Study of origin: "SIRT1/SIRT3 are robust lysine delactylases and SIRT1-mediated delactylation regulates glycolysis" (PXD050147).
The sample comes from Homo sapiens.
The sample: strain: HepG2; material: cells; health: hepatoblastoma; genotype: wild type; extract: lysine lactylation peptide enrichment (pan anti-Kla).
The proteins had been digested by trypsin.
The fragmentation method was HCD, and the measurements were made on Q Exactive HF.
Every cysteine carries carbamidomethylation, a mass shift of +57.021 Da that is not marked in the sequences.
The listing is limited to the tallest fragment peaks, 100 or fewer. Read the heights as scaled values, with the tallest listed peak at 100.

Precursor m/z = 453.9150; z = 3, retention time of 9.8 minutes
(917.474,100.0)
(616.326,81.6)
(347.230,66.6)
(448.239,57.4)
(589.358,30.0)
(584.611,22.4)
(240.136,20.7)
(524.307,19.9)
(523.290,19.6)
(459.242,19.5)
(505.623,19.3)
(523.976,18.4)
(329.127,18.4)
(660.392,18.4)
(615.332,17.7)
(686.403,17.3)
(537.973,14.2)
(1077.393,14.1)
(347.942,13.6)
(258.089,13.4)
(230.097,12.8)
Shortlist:
  KGEKPCALEK(+72.02)K - 70%
  KGEKPCALEKK(+72.02) - 20%
These differ only in where the modification sits.
Protein's organism: Homo sapiens
Observed mass: 1358.723 Da
Peak annotations, assuming the first: 230.10 (PC-CO internal); 258.09 (PC internal); 329.13 (PCA internal); 347.23 (y2); 448.24 (p-NH3(3+)); 459.24 (y7(2+)); 523.29 (y8(2+)); 589.36 (y4); 616.33 (y10(2+)); 660.39 (y5); 917.47 (y7)